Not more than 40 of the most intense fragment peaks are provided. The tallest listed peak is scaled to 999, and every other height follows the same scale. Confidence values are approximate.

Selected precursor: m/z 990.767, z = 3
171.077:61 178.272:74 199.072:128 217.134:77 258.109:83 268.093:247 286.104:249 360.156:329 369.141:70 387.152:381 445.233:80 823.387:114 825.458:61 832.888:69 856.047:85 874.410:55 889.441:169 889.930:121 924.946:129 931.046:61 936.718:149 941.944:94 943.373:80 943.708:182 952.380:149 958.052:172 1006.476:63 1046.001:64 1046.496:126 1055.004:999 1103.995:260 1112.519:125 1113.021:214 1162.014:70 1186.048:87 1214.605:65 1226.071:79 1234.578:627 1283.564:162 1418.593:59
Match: none found

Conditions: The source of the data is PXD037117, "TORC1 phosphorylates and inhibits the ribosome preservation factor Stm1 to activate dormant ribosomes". The study's record names Saccharomyces cerevisiae and Homo sapiens. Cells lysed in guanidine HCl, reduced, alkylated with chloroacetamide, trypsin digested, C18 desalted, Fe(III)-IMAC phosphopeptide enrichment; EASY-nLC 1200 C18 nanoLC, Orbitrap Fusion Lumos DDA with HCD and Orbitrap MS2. The sample: extract: phosphopeptides (Fe(III)-IMAC enrichment). Mass spectrometer: Orbitrap Fusion Lumos.